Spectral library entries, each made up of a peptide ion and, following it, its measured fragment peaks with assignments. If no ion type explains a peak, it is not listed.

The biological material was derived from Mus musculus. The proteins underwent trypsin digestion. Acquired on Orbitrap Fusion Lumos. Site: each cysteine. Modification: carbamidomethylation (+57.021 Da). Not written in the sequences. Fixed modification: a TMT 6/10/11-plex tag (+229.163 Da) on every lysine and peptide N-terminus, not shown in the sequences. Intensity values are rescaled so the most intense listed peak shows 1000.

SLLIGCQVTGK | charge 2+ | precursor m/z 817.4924
230.171 → 1000 intact tag
543.372 → 930 b3
430.287 → 893 b2
317.203 → 572 b1
534.346 → 417 y3
433.298 → 338 y2
978.526 → 303 y7
656.456 → 303 b4
402.292 → 287 a2
515.377 → 219 a3
376.277 → 193 y1
633.415 → 173 y4
289.208 → 156 a1
1001.568 → 150 b7
1091.610 → 131 y8
713.478 → 121 b5
873.509 → 98 b6
845.514 → 88 a6
412.277 → 87 b2-H2O
761.474 → 75 y5
921.505 → 71 y6
628.461 → 71 a4
346.119 → 68 internal GCQ
973.573 → 65 a7
1100.636 → 58 b8
1204.694 → 54 y9
218.060 → 50 internal GC
744.448 → 47 y5-NH3
227.176 → 46 internal LL
358.266 → 43 y1-H2O
445.188 → 40 internal GCQV
289.097 → 39 internal CQ
133.043 → 36 C(cam) immonium
199.181 → 34 internal LL-CO
459.203 → 33 internal IGCQ
201.124 → 31 internal VT
331.144 → 31 internal IGC
1072.641 → 23 a8
1317.778 → 23 y10
1201.683 → 20 b9
743.462 → 20 y5-H2O
516.336 → 18 y3-H2O
Confidence in the match: 0.99

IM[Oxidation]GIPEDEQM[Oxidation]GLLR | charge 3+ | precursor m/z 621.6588
547.312 → 1000 b3
343.255 → 543 b1
483.314 → 529 b3-CH4SO
632.401 → 493 a4
490.291 → 486 b2
1139.569 → 470 y10-CH4SO
660.396 → 423 b4
230.171 → 383 intact tag
913.474 → 357 y8-CH4SO
175.119 → 351 y1
342.130 → 272 internal PED
798.448 → 269 y7-CH4SO
458.309 → 259 y4
315.260 → 233 a1
1042.517 → 213 y9-CH4SO
519.317 → 203 a3
596.398 → 200 b4-CH4SO
669.405 → 197 y6-CH4SO
541.347 → 189 y5-CH4SO
426.292 → 134 b2-CH4SO
288.203 → 113 y2
977.474 → 83 y8
271.177 → 71 y2-NH3
471.173 → 63 internal PEDE
733.404 → 62 y6
605.345 → 61 y5
1106.515 → 58 y9
1203.569 → 54 y10
158.093 → 48 y1-NH3
401.287 → 48 y3
937.520 → 45 b7-CH4SO
1001.518 → 38 b7
862.445 → 36 y7
599.232 → 33 internal PEDEQ
570.289 → 28 y10-CH4SO++
822.487 → 25 b6-CH4SO
844.434 → 24 y7-H2O
318.149 → 24 internal M[Oxidation]GI
602.287 → 21 y10++
373.136 → 21 internal DEQ
Confidence in the match: 0.99

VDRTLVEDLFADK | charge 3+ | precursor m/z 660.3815
230.171 → 1000 intact tag
376.277 → 685 y1
579.323 → 442 b8++
120.081 → 334 F immonium
562.342 → 273 y3
491.305 → 181 y2
709.409 → 139 y4
684.389 → 138 b4-NH3
1157.637 → 124 b8
797.474 → 123 b5-NH3
444.265 → 82 b2
635.865 → 78 b9++
822.497 → 78 y5
521.811 → 72 b7++
896.542 → 51 b6-NH3
1140.614 → 46 b8-NH3
457.288 → 45 b6++
300.688 → 44 b3++
329.239 → 32 b1
Confidence in the match: 0.99